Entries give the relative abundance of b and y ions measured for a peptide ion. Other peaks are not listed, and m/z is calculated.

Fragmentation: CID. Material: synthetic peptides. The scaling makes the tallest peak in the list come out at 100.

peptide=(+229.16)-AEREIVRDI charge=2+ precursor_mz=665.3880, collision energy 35
```text
301.207[2] [b1]
358.200[1] [b4++]
403.230[1] [y3]
430.250[11] [b2]
450.767[3] [y7++]
464.277[2] [b6++]
502.298[4] [y4]
542.327[29] [b7++]
586.351[8] [b3]
599.841[100] [b8++]
615.382[11] [y5]
715.394[6] [b4]
744.425[4] [y6]
828.478[2] [b5]
900.526[6] [y7]
927.546[4] [b6]
1083.647[1] [b7]
```

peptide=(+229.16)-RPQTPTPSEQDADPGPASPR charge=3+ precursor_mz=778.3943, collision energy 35
```text
612.333[3] [b9++]
676.362[2] [b10++]
681.368[51] [y7]
712.430[1] [b4]
733.875[10] [b11++]
826.908[100] [b13++]
867.432[2] [y9]
910.531[1] [b6]
```

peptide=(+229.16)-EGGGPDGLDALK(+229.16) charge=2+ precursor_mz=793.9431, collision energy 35
```text
359.213[7] [b1]
376.276[14] [y1]
416.234[2] [b2]
473.256[5] [b3]
489.360[5] [y2]
530.277[9] [b4]
557.819[1] [y9++]
560.397[41] [y3]
627.330[2] [b5]
675.424[5] [y4]
742.357[100] [b6]
845.529[87] [y6]
912.462[3] [b8]
960.556[3] [y7]
1027.489[31] [b9]
1057.609[4] [y8]
1098.526[4] [b10]
1114.631[2] [y9]
1171.652[2] [y10]
1211.611[8] [b11]
1228.673[8] [y11]
```

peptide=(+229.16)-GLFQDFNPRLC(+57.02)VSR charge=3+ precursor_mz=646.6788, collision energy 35
```text
400.276[3] [b2]
444.248[1] [y7++]
547.344[3] [b3]
574.803[100] [y9++]
632.317[1] [y10++]
634.334[3] [y5]
675.403[2] [b4]
789.408[1] [b11++]
790.435[37] [y6]
826.422[2] [y13++]
882.459[6] [b13++]
937.498[1] [b6]
1051.541[2] [b7]
```

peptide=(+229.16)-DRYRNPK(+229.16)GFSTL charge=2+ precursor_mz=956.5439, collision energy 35
```text
345.197[2] [b1]
501.298[2] [b2]
664.362[2] [b3]
694.912[5] [b7++]
706.398[2] [y10++]
723.422[4] [b8++]
784.449[100] [y11++]
796.957[3] [b9++]
820.463[5] [b4]
840.473[6] [b10++]
881.529[7] [y6]
890.997[35] [b11++]
934.506[28] [b5]
978.582[21] [y7]
1092.625[9] [y8]
1248.726[1] [y9]
1411.790[4] [y10]
1567.891[1] [y11]
```

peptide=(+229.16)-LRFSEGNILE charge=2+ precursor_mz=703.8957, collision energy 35
```text
261.145[3] [y2]
343.254[4] [b1]
431.753[6] [b5++]
460.264[4] [b6++]
488.271[1] [y4]
499.355[4] [b2]
517.285[43] [b7++]
545.293[5] [y5]
573.827[69] [b8++]
630.369[100] [b9++]
646.424[4] [b3]
674.336[2] [y6]
733.456[2] [b4]
761.368[2] [y7]
862.498[3] [b5]
919.520[2] [b6]
1033.563[7] [b7]
1064.537[5] [y9]
1146.647[13] [b8]
```

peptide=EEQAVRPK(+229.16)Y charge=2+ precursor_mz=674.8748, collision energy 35
```text
259.092[1] [b2]
387.151[3] [b3]
396.750[3] [y4++]
446.284[4] [y5++]
458.188[4] [b4]
481.803[5] [y6++]
539.339[4] [y2]
545.832[100] [y7++]
557.257[3] [b5]
584.338[16] [b8++]
610.353[43] [y8++]
636.392[57] [y3]
713.358[13] [b6]
792.493[7] [y4]
891.561[4] [y5]
962.598[5] [y6]
1090.657[2] [y7]
```

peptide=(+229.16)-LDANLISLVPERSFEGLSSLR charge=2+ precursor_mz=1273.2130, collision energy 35
```text
458.281[9] [b2]
576.312[2] [y10++]
632.373[28] [y6]
643.361[11] [b4]
756.445[15] [b5]
761.415[2] [y7]
869.529[15] [b6]
908.484[2] [y8]
952.036[2] [y17++]
956.561[7] [b7]
957.530[7] [b15++]
995.516[11] [y9]
1009.057[4] [y18++]
1042.583[2] [b17++]
1044.576[100] [y19++]
1069.646[9] [b8]
1086.099[4] [b18++]
1102.089[6] [y20++]
1129.615[4] [b19++]
1151.617[13] [y10]
1168.714[26] [b9]
1186.157[7] [b20++]
1377.712[7] [y12]
1394.809[7] [b11]
1476.781[2] [y13]
1550.910[4] [b12]
1676.897[4] [y15]
1785.011[2] [b14]
1914.053[28] [b15]
```